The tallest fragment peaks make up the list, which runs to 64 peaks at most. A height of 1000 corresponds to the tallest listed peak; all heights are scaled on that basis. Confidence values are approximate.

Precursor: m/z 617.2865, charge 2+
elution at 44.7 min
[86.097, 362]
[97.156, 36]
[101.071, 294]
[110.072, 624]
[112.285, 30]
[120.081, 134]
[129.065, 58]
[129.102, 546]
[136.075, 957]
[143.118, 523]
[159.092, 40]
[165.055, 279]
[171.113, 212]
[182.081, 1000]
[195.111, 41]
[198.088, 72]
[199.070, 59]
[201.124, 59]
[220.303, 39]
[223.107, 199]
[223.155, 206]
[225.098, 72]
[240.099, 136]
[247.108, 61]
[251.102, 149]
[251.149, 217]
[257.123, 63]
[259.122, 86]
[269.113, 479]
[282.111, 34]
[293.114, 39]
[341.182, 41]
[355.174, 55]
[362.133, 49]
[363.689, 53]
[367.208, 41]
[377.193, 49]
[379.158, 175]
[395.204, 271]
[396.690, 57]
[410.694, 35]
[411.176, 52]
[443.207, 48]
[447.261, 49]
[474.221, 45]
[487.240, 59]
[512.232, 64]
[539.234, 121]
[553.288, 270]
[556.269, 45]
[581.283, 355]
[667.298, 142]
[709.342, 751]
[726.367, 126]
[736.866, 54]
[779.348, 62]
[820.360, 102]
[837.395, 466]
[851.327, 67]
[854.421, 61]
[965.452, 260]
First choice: AVSHWQQQSY, 0.99
Modifications: none; Elemental formula: C55H76N16O17; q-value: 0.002; Source protein: Catenin beta-1 (CTNNB1, P35222); Protein positions: 21-30; Taxon: Homo sapiens; Precursor neutral mass: 1232.558 Da; Residues whose order the peaks leave open: A1-V2, S3-H4
Labelled peaks:
182.081 y_1
269.113 y_2
171.113 b_2
395.204 b_4
581.283 b_5
709.342 b_6
355.174 b_6^2
837.395 b_7
965.452 b_8
251.102 y_2-H2O
379.158 y_3-H2O
377.193 b_4-H2O
410.694 b_7-NH3^2
143.118 a_2
367.208 a_4
553.288 a_5
225.098 int. SH
257.123 int. QQ
411.176 int. SHW
443.207 int. WQQ
539.234 int. SHWQ
101.071 immonium Q
110.072 immonium H
136.075 immonium Y
159.092 immonium W

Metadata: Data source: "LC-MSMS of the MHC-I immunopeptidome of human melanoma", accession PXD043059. Derived from Homo sapiens. Conditions of this sample: extract: MHC class I immunoprecipitated peptides. No protease was used to prepare these peptides. Recorded on orbitrap.